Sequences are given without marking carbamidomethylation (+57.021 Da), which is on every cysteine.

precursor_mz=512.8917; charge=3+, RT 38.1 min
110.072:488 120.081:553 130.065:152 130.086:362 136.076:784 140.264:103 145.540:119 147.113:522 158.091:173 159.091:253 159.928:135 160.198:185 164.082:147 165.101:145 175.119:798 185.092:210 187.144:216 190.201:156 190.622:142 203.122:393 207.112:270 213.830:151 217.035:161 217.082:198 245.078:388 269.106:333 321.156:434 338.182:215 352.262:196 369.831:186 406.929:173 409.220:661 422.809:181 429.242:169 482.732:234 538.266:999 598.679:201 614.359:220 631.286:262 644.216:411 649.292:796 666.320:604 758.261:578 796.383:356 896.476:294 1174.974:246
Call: N(+0.98)EMHMNIQEAYR - high, 98%
Elemental formula: C63H97N19O22S2
Calculated monoisotopic mass: 1535.6497 Da
Share of listed intensity explained: 53%
Bonds covered: 8 of 11
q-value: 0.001
Stretches of unproven order: N1-E2, M3-M5
Peaks accounted for:
ion	m/z
y1	175.119
y2	338.182
y3	409.220
y4	538.266
y5	666.320
b2	245.078
b5	644.216
b6	758.261
y1-NH3	158.091
y2-NH3	321.156
y5-NH3	649.292
a2	217.082
int(MH)	269.106
imm(H)	110.072
imm(Y)	136.076

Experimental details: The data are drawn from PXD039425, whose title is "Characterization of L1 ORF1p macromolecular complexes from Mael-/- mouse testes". Sample species: Mus musculus. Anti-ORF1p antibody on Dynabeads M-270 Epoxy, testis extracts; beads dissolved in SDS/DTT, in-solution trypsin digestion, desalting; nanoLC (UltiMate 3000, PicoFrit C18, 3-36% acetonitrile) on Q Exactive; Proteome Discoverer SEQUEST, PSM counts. Protease: trypsin. Acquired on Q Exactive with HCD.